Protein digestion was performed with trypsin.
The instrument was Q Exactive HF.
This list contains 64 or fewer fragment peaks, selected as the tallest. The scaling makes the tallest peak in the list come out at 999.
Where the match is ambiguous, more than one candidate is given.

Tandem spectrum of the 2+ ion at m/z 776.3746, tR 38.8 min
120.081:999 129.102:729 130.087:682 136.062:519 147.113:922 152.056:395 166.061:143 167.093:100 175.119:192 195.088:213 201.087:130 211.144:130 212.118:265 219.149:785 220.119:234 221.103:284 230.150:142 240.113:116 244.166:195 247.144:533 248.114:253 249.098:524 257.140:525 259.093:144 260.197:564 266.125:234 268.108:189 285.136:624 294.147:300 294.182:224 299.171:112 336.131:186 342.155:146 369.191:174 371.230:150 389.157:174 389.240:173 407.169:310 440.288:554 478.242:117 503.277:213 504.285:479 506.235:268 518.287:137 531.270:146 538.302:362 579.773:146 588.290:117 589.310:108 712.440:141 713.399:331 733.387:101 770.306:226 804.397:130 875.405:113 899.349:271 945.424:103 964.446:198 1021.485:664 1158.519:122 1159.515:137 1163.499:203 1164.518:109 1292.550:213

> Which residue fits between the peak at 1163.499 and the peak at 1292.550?
The distance between the peaks is 129.051, which fits the residue mass of glutamate (E), 129.043.

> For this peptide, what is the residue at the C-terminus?
K = lysine.

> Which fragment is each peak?
  147.113 y1+
  260.197 y2+
  389.240 y3+
  518.287 y4+
  589.310 y5+
  964.446 y10+
  1021.485 y11+
  1158.519 y12+
  579.773 y12++
  247.144 b2+
  531.270 b4+
  588.290 b5+
  1163.499 b12+
  1292.550 b13+
  129.102 y1-H2O+
  130.087 y1-NH3+
  371.230 y3-H2O+
  945.424 b10-H2O+
  219.149 a2+
  503.277 a4+
  342.155 internal FHG
  120.081 F immonium
  1159.515 y12+ M+1

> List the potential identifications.
FVFHGGSGSSAEEIK
Probability: 0.99